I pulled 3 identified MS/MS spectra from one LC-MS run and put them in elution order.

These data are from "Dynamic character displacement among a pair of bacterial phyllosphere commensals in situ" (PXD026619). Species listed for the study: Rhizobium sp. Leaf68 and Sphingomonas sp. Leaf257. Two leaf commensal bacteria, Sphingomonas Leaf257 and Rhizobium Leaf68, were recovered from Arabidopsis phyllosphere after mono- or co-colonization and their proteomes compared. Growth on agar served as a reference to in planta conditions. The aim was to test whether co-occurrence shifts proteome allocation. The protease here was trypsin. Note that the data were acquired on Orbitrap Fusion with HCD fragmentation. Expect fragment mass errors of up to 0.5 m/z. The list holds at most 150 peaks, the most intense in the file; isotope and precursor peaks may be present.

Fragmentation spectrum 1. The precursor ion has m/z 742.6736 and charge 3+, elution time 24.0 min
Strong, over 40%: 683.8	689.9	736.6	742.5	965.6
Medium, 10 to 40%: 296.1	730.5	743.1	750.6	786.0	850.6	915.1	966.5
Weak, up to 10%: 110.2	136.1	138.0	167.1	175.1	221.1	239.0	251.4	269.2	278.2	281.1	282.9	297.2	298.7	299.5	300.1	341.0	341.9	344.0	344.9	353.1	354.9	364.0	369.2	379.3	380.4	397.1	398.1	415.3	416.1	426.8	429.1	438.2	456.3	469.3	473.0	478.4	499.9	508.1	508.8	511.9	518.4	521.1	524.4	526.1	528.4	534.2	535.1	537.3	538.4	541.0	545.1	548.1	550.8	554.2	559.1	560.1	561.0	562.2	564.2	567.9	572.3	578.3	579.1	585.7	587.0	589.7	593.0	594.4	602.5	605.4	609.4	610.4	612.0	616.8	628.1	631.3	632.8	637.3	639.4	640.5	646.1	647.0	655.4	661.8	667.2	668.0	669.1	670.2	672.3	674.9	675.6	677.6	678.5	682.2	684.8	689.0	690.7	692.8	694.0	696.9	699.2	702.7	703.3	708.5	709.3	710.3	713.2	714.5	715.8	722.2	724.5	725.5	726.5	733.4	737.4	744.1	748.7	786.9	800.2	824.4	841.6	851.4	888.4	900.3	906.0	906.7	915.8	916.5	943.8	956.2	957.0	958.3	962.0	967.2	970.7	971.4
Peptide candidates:
1. TGHTEEAGYGFTGSAEQNGRR selected as M+1 [99%]
Formula: C91H137N31O35; Share of listed intensity explained: 34%; Stretches of unproven order: T1-G2, G8-R20
Peak identities:
175.1	y1
296.1	b3
397.1	b4
689.9	y19^3
736.6	p-18^3
750.6	y14^2
786.0	y15^2
850.6	y16^2
915.1	y17^2
965.6	y18^2

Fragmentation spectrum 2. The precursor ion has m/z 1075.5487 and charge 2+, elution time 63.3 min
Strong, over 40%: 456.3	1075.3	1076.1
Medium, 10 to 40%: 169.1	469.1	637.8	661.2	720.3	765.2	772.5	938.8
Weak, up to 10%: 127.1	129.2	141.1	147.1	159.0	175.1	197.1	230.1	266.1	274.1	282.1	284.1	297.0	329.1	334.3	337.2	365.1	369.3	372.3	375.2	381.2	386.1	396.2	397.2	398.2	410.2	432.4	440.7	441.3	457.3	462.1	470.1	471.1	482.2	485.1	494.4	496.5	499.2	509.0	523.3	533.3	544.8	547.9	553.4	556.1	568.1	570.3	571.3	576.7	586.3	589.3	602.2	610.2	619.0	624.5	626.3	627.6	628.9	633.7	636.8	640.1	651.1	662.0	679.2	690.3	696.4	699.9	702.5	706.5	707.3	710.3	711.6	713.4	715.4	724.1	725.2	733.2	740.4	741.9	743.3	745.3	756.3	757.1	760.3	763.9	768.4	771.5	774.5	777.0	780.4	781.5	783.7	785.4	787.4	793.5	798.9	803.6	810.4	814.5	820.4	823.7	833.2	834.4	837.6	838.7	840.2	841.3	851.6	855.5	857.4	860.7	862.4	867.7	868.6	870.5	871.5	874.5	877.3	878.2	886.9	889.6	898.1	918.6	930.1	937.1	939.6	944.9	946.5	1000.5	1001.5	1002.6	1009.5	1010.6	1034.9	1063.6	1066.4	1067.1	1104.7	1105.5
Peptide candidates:
1. SADTLNSAIGDARPGLQTFSK selected as M+1 [99%]
Formula: C91H149N27O33; Share of listed intensity explained: 11%; Stretches of unproven order: S1-A2, L5-N6, S7-A8, I9-D11, A12-R13, G15-L16, F19-S20
Peak identities:
141.1	b2-18
147.1	y1
159.0	b2
274.1	b3
375.2	b4
381.2	y3
482.2	y4
602.2	b6
610.2	y5
743.3	b8-17
760.3	b8
780.4	y7
877.3	y8
878.2	y8 M+1
938.8	y18^2
1104.7	y10

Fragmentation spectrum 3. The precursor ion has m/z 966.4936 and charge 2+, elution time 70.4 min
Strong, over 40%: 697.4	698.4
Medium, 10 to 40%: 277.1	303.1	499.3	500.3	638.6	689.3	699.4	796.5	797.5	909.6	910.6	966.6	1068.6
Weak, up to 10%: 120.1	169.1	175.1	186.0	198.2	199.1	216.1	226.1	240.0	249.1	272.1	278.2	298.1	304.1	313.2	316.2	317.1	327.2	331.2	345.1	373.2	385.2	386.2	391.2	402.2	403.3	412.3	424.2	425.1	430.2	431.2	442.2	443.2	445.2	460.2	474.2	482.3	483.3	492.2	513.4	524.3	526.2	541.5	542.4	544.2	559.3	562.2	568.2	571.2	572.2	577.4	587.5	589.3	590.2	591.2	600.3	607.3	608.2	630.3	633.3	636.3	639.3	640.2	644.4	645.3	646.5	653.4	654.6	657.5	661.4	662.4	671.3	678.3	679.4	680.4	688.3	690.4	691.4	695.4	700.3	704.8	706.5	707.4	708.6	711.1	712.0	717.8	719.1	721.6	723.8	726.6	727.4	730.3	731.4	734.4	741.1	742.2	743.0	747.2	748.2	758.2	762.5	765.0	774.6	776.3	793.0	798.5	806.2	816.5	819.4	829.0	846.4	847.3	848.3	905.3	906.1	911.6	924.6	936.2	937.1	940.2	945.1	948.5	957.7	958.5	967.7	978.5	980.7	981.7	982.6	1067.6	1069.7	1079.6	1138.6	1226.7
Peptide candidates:
1. FENTDVSASALVPTPVGAR selected as M+1 [90%]
Formula: C84H135N23O29; Share of listed intensity explained: 34%; Stretches of unproven order: F1-E2, V6-A8, G17-A18
Peak identities:
175.1	y1
249.1	a2
277.1	b2
303.1	y3
373.2	b3-18
391.2	b3
402.2	y4
474.2	b4-18
492.2	b4
499.3	y5
589.3	b5-18
600.3	y6
607.3	b5
678.3	a6
680.4	y7-17
688.3	b6-18
689.3	b6-17
690.4	b6-17 M+1
697.4	y7
796.5	y8
846.4	b8-18
847.3	b8-17
909.6	y9
910.6	y9 M+1
980.7	y10
1067.6	y11